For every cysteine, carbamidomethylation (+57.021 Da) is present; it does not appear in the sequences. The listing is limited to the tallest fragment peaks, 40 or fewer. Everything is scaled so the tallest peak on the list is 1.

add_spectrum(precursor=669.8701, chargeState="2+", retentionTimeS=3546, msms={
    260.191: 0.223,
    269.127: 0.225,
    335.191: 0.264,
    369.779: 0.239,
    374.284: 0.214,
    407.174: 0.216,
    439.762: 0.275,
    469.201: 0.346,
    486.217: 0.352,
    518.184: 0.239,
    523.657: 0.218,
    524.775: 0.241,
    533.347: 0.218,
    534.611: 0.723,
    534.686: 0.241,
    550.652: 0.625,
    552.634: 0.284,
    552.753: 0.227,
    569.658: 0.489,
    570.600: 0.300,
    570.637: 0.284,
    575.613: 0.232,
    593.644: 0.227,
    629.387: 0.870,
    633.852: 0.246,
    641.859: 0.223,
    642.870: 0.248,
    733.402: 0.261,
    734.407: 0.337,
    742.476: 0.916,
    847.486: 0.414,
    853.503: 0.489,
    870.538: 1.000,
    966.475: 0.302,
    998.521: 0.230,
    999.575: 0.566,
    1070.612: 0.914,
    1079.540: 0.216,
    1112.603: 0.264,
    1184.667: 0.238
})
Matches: {"GPNAEQLQQLLK": "almost certain"}
Formula: C58H99N17O19; Monoisotopic mass: 1337.7303 Da; Mass error: -3.5 ppm; Order not shown by the fragments: G1-P2, Q8-L10, L11-K12
Explained peaks: 260.191 y2 | 629.387 y5 | 742.476 y6 | 870.538 y7 | 999.575 y8 | 1070.612 y9 | 1184.667 y10 | 269.127 b3 | 469.201 b5 | 1079.540 b10 | 853.503 y7-NH3

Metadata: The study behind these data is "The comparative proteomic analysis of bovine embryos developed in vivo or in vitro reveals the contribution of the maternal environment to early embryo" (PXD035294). The origin of the sample is Bos taurus. The study compares the proteome of bovine embryos developed in vivo (recovered from superovulated, inseminated donors) with embryos produced in vitro, to assess the maternal contribution to early development. Pools of 4 grade-1 embryos at five stages (4-6 cell, 8-12 cell, morula, compact morula, blastocyst) were analysed by label-free quantitative nanoLC-MS/MS, with 3-4 pools per origin and stage. Proteins were proteolysed with trypsin. Analysis was carried out on timsTOF.